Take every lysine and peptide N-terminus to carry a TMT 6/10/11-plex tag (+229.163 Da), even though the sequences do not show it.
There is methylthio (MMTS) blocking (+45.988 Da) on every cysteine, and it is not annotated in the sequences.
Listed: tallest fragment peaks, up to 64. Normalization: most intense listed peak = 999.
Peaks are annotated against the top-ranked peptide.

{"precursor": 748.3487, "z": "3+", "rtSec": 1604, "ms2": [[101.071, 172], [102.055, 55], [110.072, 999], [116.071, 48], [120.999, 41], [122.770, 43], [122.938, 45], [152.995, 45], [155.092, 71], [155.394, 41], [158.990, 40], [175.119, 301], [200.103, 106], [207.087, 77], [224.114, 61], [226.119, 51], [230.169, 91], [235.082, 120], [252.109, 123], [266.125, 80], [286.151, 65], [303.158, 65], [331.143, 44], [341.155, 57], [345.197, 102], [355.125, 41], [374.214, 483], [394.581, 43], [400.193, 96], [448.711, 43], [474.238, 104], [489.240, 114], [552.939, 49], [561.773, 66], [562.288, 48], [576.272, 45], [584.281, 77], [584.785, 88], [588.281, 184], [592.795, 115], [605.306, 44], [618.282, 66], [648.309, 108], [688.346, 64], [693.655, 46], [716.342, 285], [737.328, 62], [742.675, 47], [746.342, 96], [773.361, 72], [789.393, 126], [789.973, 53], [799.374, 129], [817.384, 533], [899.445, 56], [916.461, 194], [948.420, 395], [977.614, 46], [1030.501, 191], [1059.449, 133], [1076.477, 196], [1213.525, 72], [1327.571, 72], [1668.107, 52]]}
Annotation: 175.119 is y1 +R | 374.214 is y3 +AQ | 489.240 is y4 +D | 618.282 is y5 +E | 746.342 is y6 +Q | 948.420 is y8 +MA | 1076.477 is y9 +Q | 1213.525 is y10 +H | 1327.571 is y11 +N | 345.197 is b1 +D | 474.238 is b2 +E | 588.281 is b3 +N | 716.342 is b4 +Q | 817.384 is b5 +T | 916.461 is b6 +V | 1030.501 is b7 +N | 584.281 is b8²⁺ +H | 648.309 is b9²⁺ +Q | 286.151 is y2-NH3 | 400.193 is y7-H2O²⁺ | 1059.449 is y9-NH3 | 799.374 is b5-H2O | 688.346 is a4 | 789.393 is a5 | 742.675 is p-NH3³⁺ | 200.103 is AQ internal | 224.114 is NH-CO internal | 252.109 is NH internal | 266.125 is HQ internal | 331.143 is QMA internal | 101.071 is Imm-Q | 102.055 is Imm-E | 110.072 is Imm-H | 230.169 is tag ion | 584.785 is b8²⁺ iso1
ID: DENQTVNHQMAQEDAQR, 98%
Mods: only the fixed ones | Monoisotopic mass: 2242.0236 Da | Precursor error: +0.3 ppm | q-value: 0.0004 | Protein match: Annexin (ANXA7, A0A5F9DJR7) | Protein's organism: Oryctolagus cuniculus | Residues the ladder does not order: M10-A11, A15-Q16

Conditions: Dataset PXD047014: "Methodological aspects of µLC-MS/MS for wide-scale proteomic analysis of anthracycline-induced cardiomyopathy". The sample under study is from Oryctolagus cuniculus. Sample details: strain: New Zealand White; material: left ventricular myocardium; tmt channels: daunorubicin-treated and saline control, 3 animals each. Digestion of the proteins employed trypsin. Instrument: Q Exactive (fragmentation by HCD).